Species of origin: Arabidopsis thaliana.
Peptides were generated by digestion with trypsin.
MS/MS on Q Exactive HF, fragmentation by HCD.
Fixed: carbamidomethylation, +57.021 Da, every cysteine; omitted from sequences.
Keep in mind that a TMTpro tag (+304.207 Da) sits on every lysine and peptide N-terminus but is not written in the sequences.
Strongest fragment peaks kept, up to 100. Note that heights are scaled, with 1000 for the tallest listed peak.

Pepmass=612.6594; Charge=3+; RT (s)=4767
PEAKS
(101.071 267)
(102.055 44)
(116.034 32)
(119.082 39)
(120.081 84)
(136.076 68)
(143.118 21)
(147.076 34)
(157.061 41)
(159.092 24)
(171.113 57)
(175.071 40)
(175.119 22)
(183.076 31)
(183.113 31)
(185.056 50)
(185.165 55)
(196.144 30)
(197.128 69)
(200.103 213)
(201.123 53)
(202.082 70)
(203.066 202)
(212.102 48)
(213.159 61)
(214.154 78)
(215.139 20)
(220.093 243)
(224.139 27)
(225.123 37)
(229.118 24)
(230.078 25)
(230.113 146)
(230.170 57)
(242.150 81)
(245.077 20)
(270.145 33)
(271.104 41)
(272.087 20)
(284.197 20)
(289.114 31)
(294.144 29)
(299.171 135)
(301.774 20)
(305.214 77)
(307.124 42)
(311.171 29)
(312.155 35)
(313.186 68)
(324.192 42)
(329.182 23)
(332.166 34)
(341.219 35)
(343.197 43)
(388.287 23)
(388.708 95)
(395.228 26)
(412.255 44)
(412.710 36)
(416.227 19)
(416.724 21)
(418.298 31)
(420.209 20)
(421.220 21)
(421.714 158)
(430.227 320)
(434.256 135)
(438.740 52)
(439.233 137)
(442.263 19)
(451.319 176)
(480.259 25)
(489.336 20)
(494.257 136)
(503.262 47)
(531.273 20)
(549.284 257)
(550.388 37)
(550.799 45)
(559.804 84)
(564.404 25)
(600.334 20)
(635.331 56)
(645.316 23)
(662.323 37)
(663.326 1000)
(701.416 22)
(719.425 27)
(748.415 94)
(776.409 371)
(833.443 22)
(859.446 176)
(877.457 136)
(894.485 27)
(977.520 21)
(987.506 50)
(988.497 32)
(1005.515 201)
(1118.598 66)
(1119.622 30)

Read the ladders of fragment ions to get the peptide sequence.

The precursor m/z of 612.6594 at charge 3+ translates to a neutral mass of 1834.956 Da.

y series, C-terminal residue first, counted from water plus a proton (19.018):
y2 220.093: +201.075 = possibly N + S
y3 307.124: +87.031 = S
y4 420.209: +113.085 = L/I
From the end of the y ladder to the whole peptide (MH+): 1415.75 = a gap, left open

b series read N-terminus first; origin at a proton (1.007):
b1 434.256: +433.249 = E with the terminal +304.21
b2 549.284: +115.028 = D
b3 663.326: +114.042 = N
b4 776.409: +113.083 = L/I
b5 877.457: +101.048 = T
b6 1005.515: +128.058 = Q
b7 1118.598: +113.083 = L/I

The complement of y 420.209 lies 298.16 from b 1118.598: a gap, left open

Combined: EDNLTQL<298.16>LS<201.075>. These steps give only the mass of each gap. L stands for leucine or isoleucine, which have the same mass.

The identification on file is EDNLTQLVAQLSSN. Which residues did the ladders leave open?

298.16 Da is VAQ, whose residues add up to 298.164.
201.075 Da is SN, whose residues add up to 201.075.
The peptide's calculated mass is 1834.960 Da.

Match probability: 0.99
Fragment matches: 101.071 immonium Q; 102.055 immonium E; 116.034 y1-NH3; 143.118 int(VA-CO); 147.076 int(SS-CO); 157.061 int(SS-H2O); 171.113 int(VA); 175.071 int(SS); 183.113 int(LS-H2O); 185.165 int(LV-CO); 197.128 int(LT-H2O); 200.103 int(AQ); 201.123 int(LS); 202.082 y2-H2O; 203.066 y2-NH3; 212.102 int(TQ-H2O); 213.159 int(LV); 214.154 int(QL-CO); 215.139 int(LT); 220.093 y2; 230.078 int(DN); 230.113 int(TQ); 242.150 int(QL); 284.197 int(LVA); 289.114 y3-H2O; 299.171 int(VAQ); 305.214 tag ion; 307.124 y3; 311.171 int(NLT-H2O); 313.186 int(AQL); 329.182 int(NLT); 341.219 int(QLV); 343.197 int(LTQ); 412.255 int(QLVA); 420.209 y4; 434.256 b1; 442.263 int(TQLV); 531.273 b2-H2O; 549.284 b2; 635.331 a3; 645.316 b3-H2O; 663.326 b3; 748.415 a4; 776.409 b4; 859.446 b5-H2O; 877.457 b5; 977.520 a6; 987.506 b6-H2O; 988.497 b6-NH3; 1005.515 b6; 1118.598 b7